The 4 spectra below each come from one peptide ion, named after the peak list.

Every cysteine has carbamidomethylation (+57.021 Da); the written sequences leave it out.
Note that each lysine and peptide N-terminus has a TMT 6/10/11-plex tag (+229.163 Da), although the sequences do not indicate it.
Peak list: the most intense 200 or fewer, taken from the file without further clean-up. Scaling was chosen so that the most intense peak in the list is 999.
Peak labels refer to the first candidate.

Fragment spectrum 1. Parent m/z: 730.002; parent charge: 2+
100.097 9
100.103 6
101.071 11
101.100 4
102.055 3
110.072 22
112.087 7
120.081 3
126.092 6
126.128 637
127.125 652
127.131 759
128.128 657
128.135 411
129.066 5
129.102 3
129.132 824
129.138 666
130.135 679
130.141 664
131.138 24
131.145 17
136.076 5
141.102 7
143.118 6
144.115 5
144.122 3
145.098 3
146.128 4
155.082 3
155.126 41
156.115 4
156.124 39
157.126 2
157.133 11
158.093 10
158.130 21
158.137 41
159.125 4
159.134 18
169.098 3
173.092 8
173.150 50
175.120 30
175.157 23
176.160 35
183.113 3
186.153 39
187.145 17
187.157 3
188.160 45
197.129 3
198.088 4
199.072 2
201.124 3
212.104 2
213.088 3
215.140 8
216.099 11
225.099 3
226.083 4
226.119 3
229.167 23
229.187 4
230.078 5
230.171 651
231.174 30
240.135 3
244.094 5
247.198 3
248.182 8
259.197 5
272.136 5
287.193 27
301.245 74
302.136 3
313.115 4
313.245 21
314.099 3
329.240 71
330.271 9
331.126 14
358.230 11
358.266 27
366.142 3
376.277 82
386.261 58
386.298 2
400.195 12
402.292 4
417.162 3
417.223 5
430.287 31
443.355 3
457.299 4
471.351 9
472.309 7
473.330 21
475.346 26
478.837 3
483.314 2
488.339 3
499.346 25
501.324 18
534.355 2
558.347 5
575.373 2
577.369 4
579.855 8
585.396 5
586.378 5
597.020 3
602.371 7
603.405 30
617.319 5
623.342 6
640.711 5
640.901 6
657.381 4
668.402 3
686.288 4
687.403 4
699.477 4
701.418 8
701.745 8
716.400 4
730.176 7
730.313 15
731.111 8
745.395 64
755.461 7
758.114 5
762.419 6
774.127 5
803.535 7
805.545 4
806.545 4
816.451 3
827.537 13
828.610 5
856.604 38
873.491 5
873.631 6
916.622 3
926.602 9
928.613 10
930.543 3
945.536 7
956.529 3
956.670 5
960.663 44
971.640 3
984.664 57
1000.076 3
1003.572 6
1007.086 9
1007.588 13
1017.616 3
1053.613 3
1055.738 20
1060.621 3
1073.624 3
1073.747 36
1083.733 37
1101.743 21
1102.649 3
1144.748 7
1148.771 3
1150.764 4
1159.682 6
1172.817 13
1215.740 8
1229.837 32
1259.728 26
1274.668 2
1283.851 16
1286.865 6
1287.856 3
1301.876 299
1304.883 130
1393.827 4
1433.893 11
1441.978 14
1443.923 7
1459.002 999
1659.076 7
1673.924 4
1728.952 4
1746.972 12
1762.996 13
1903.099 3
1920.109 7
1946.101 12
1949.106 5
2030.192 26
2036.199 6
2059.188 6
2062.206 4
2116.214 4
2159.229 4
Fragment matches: 1459.002 is parent | 129.132 is tag reporter | 127.131 is tag reporter | 130.135 is tag reporter | 129.138 is tag reporter | 130.141 is tag reporter | 128.128 is tag reporter | 127.125 is tag reporter | 230.171 is whole tag | 126.128 is tag reporter | 128.135 is tag reporter | 376.277 is y1 | 386.261 is b2 | 984.664 is b5 | 960.663 is y4 | 856.604 is b4 | 1083.733 is b6 | 1073.747 is y5 | 603.405 is y3 | 231.174 is whole tag M+1 | 287.193 is b1 | 358.266 is a2 | 475.346 is y2 | 499.346 is b3 | 131.138 is tag reporter | 1055.738 is a6 | 131.145 is tag reporter | 1172.817 is y6 | 101.071 is Imm-Q | 471.351 is a3 | 259.197 is a1 | 828.610 is a4 | 956.670 is a5 | 585.396 is y3-H2O | 586.378 is y3-NH3
Leading candidate: GVIKQVK - 0.90
Formula: C59[13C]12H126N13[15N]3O15

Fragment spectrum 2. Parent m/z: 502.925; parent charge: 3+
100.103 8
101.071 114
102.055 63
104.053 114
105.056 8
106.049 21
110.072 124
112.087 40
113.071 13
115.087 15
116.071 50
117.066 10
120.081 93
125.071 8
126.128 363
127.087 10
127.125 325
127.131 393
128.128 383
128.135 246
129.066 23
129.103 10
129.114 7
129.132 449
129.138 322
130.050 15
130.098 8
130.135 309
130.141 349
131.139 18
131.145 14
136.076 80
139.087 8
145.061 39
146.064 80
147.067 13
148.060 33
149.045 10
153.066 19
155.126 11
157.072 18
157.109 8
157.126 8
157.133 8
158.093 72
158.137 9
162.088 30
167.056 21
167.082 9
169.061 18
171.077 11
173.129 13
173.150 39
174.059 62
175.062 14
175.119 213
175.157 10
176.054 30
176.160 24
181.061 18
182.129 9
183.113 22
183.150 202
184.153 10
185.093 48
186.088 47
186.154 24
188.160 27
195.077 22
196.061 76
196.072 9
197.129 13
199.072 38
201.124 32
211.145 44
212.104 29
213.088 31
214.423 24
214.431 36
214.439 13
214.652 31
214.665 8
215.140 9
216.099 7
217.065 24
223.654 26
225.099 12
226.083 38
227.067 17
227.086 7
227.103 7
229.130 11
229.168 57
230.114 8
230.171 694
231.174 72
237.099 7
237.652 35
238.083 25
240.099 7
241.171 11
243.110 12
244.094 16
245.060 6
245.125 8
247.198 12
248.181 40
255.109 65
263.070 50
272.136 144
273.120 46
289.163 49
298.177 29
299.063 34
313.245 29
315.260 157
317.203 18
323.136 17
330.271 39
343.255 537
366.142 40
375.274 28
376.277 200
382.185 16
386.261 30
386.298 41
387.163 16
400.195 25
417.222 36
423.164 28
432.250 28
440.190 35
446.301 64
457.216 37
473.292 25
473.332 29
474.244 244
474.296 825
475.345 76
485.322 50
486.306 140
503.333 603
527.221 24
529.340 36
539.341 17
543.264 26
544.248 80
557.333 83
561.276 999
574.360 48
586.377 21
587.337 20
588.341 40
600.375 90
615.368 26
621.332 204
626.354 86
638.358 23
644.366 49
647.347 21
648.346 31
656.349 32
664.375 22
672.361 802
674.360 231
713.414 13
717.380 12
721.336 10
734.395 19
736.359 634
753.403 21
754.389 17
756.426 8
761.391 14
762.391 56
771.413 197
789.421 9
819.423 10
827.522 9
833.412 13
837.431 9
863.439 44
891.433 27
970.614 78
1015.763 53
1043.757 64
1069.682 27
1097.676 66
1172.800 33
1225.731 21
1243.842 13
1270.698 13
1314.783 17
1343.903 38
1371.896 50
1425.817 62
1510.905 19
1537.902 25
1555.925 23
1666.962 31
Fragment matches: 561.276 is y5 | 474.296 is b2 | 672.361 is b4-CH4SO | 230.171 is whole tag | 736.359 is b4 | 343.255 is b1 | 129.132 is tag reporter | 127.131 is tag reporter | 128.128 is tag reporter | 126.128 is tag reporter | 130.141 is tag reporter | 127.125 is tag reporter | 129.138 is tag reporter | 130.135 is tag reporter | 128.135 is tag reporter | 474.244 is y4 | 674.360 is y6 | 175.119 is y1 | 621.332 is b3 | 183.150 is int(PL-CO) | 771.413 is y7 | 315.260 is a1 | 272.136 is y2-NH3 | 101.071 is Imm-Q | 104.053 is Imm-M | 557.333 is b3-CH4SO | 544.248 is y5-NH3 | 231.174 is whole tag M+1 | 158.093 is y1-NH3 | 255.109 is int(SGQ-H2O) | 446.301 is a2 | 263.070 is int(M[+15.9949]D) | 289.163 is y2 | 185.093 is int(DP-CO) | 186.088 is int(GQ) | 273.120 is int(SGQ) | 211.145 is int(PL) | 112.087 is Imm-R-NH3 | 145.061 is int(SG) | 457.216 is y4-NH3 | 417.222 is y3 | 656.349 is y6-H2O | 201.124 is int(LS) | 213.088 is int(DP) | 298.177 is int(PLS) | 543.264 is y5-H2O | 400.195 is y3-NH3 | 183.113 is int(LS-H2O) | 753.403 is y7-H2O | 131.139 is tag reporter | 754.389 is y7-NH3 | 387.163 is int(SGQN) | 131.145 is tag reporter | 173.129 is int(LS-CO) | 833.412 is b5 | 243.110 is int(QN) | 184.153 is int(PL-CO) M+1 | 117.066 is int(SG-CO) | 157.109 is y1-H2O | 105.056 is Imm-M M+1 | 129.114 is Imm-R
Leading candidate: LMM[+15.9949]DPLSGQNR - 0.99
Formula: C59[13C]4H108N17[15N]O20S2

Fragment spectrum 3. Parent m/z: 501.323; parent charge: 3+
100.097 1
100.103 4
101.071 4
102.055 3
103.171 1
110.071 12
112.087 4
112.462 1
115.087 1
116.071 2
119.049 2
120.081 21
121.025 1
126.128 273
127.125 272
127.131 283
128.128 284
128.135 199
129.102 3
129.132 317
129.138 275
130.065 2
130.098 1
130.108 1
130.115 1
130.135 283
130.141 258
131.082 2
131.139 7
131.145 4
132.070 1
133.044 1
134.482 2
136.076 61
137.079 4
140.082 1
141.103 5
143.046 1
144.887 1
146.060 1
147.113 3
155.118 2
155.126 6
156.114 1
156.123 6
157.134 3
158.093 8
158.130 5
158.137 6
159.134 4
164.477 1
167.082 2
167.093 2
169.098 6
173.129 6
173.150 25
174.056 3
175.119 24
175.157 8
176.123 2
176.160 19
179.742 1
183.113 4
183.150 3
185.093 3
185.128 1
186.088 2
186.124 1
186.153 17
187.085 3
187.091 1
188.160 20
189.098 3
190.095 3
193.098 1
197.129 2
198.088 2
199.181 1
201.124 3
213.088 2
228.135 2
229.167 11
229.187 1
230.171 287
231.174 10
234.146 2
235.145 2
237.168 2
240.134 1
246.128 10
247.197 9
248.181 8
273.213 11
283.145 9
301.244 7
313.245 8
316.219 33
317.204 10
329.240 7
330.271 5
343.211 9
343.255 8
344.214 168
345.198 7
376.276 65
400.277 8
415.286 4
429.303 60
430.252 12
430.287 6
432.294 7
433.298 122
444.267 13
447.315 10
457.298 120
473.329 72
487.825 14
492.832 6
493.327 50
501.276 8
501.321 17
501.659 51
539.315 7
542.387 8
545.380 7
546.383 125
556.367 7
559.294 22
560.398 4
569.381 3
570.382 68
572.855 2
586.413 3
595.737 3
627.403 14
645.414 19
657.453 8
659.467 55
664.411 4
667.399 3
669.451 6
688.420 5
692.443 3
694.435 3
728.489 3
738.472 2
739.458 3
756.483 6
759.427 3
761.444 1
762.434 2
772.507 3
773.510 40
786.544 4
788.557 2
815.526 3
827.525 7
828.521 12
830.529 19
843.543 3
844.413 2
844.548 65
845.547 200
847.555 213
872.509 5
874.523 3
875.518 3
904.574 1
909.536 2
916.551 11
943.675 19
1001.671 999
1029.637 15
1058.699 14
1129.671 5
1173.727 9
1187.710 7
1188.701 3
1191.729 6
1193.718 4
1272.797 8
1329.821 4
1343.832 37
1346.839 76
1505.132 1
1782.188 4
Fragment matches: 129.132 is tag reporter | 230.171 is whole tag | 128.128 is tag reporter | 130.135 is tag reporter | 127.131 is tag reporter | 129.138 is tag reporter | 126.128 is tag reporter | 127.125 is tag reporter | 130.141 is tag reporter | 128.135 is tag reporter | 473.329 is y2 | 376.276 is y1 | 559.294 is b3 | 943.675 is y4 | 501.321 is parent³⁺ | 1029.637 is b5 | 1058.699 is y5 | 444.267 is b2 | 916.551 is b4 | 231.174 is whole tag M+1 | 1173.727 is y6 | 301.244 is a1 | 329.240 is b1 | 131.139 is tag reporter | 131.145 is tag reporter | 586.413 is y3 | 237.168 is y2²⁺
Leading candidate: VDDKIPK - 0.90
Formula: C60[13C]12H123N12[15N]3O18

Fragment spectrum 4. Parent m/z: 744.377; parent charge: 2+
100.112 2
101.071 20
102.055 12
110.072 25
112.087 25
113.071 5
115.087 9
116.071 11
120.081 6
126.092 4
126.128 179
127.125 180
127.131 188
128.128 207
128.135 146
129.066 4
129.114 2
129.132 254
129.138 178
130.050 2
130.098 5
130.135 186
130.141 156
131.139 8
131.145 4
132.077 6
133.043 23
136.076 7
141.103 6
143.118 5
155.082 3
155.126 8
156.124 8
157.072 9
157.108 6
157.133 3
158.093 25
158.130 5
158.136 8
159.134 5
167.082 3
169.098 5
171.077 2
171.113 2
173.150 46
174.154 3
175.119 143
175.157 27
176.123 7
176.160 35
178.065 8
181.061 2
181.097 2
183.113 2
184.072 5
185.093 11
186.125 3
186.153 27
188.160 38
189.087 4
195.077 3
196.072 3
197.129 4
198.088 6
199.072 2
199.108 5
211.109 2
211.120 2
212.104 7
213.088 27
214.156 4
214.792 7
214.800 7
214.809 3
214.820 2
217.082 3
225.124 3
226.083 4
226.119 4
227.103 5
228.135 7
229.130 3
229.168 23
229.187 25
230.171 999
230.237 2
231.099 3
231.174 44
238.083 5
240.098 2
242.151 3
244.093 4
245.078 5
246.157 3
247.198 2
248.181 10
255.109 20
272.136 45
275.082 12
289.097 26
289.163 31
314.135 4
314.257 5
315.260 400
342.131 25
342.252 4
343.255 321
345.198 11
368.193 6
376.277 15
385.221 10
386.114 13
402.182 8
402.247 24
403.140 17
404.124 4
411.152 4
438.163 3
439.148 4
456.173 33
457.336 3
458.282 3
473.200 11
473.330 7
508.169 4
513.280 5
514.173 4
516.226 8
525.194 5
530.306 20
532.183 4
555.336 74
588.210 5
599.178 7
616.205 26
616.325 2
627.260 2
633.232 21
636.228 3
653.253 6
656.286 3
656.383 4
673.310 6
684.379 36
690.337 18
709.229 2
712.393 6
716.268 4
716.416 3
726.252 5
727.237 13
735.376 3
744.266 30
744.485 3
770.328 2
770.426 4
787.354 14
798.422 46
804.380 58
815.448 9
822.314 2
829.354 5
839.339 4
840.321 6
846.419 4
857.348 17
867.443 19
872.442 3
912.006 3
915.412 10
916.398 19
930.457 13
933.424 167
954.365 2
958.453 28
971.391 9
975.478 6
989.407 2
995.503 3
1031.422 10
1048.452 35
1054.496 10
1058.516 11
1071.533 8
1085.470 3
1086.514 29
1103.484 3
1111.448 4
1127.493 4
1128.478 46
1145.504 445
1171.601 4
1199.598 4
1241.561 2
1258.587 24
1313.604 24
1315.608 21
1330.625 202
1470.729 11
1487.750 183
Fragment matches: 230.171 is whole tag | 1145.504 is y9 | 315.260 is a1 | 343.255 is b1 | 129.132 is tag reporter | 128.128 is tag reporter | 127.131 is tag reporter | 130.135 is tag reporter | 1487.750 is parent | 127.125 is tag reporter | 126.128 is tag reporter | 129.138 is tag reporter | 933.424 is y7 | 130.141 is tag reporter | 128.135 is tag reporter | 175.119 is y1 | 555.336 is b3 | 804.380 is y6 | 798.422 is b5 | 1128.478 is y9-NH3 | 272.136 is y2-NH3 | 231.174 is whole tag M+1 | 684.379 is b4 | 1048.452 is y8 | 456.173 is int(PDEN) | 289.163 is y2 | 744.266 is int(PDENCQ) | 1086.514 is b7 | 958.453 is b6 | 213.088 is int(PD) | 289.097 is int(CQ) | 616.205 is int(PDENC) | 112.087 is Imm-R-NH3 | 158.093 is y1-NH3 | 342.131 is int(PDE) | 402.247 is y3 | 133.043 is Imm-C(cam) | 101.071 is Imm-Q | 530.306 is y4 | 916.398 is y7-NH3 | 690.337 is y5 | 403.140 is int(NCQ) | 787.354 is y6-NH3 | 386.114 is int(ENC-H2O) | 930.457 is a6 | 275.082 is int(NC) | 102.055 is Imm-E | 1058.516 is a7 | 185.093 is int(PD-CO) | 915.412 is y7-H2O | 1031.422 is y8-NH3 | 385.221 is y3-NH3 | 402.182 is int(CQI) | 516.226 is int(NCQI) | 131.139 is tag reporter | 228.135 is int(IN) | 176.123 is y1 M+1 | 673.310 is y5-NH3 | 157.108 is y1-H2O | 513.280 is y4-NH3 | 245.078 is int(DE) | 1199.598 is b8 | 770.426 is a5 | 244.093 is int(EN) | 214.156 is int(QI-CO) | 1171.601 is a8 | 131.145 is tag reporter | 226.083 is int(EN-H2O) | 532.183 is int(ENCQ) | 1127.493 is y9-H2O | 404.124 is int(ENC) | 656.383 is a4 | 217.082 is int(DE-CO) | 242.151 is int(QI) | 735.376 is parent-H2O²⁺ | 129.114 is Imm-R
Leading candidate: IPDENCQINR - 0.99
Formula: C58[13C]4H103N18[15N]O21S

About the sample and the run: This one is from Homo sapiens. Digest: trypsin. Source instrument: Q Exactive HF-X. Note that fragments of known charge are reported as if singly charged.